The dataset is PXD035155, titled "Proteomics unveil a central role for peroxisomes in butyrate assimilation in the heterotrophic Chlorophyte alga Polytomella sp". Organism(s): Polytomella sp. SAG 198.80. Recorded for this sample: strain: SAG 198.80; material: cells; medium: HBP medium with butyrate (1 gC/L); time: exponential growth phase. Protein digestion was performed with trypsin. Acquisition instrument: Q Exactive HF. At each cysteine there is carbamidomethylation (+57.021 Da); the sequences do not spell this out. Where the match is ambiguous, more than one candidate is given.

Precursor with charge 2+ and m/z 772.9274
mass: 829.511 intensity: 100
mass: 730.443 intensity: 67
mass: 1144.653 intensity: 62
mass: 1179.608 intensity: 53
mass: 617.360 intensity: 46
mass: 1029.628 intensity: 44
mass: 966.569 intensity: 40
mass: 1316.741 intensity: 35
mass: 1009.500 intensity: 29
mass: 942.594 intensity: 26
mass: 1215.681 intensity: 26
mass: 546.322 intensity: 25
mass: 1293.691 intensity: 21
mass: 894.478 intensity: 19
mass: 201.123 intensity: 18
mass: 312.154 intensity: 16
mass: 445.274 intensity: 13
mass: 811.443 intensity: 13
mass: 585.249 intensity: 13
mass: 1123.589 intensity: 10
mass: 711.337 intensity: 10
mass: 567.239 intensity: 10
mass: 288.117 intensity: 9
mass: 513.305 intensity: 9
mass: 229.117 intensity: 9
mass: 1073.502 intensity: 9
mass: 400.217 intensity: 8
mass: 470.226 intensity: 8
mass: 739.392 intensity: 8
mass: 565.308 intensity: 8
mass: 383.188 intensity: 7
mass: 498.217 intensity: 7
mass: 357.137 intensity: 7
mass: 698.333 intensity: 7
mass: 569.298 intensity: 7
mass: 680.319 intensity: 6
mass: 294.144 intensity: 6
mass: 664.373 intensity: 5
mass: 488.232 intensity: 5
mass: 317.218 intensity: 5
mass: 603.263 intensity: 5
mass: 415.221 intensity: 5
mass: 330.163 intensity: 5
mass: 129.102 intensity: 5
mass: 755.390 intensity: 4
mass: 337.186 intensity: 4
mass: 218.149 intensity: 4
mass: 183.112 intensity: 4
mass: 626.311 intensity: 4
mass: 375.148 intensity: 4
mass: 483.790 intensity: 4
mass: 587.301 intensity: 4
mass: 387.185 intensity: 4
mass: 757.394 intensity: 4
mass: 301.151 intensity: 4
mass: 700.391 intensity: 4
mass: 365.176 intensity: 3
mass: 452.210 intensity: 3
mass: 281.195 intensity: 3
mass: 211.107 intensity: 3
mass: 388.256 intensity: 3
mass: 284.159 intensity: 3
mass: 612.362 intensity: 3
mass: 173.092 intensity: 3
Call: EVTADSIVIATGAVAK
Reliability: almost certain, 99%
Mods: none
Elemental formula: C67H117N17O24
Error: -3.6 ppm
Intensity explained: 63%
Neutral mass: 1543.840 Da
Order not shown by the fragments: E1-V2, A15-K16
Peak assignments:
* 129.102 = y1-H2O
* 173.092 = TA internal
* 201.123 = a2
* 211.107 = b2-H2O
* 218.149 = y2
* 229.117 = b2
* 288.117 = TAD internal
* 301.151 = ATGA internal
* 312.154 = b3-H2O
* 317.218 = y3
* 330.163 = b3
* 375.148 = TADS internal
* 383.188 = b4-H2O
* 387.185 = VTAD internal
* 388.256 = y4
* 445.274 = y5
* 498.217 = b5-H2O
* 546.322 = y6
* 585.249 = b6-H2O
* 603.263 = b6
* 617.360 = y7
* 698.333 = b7-H2O
* 730.443 = y8
* 829.511 = y9
* 942.594 = y10
* 1029.628 = y11
* 1144.653 = y12
* 1215.681 = y13
* 1316.741 = y14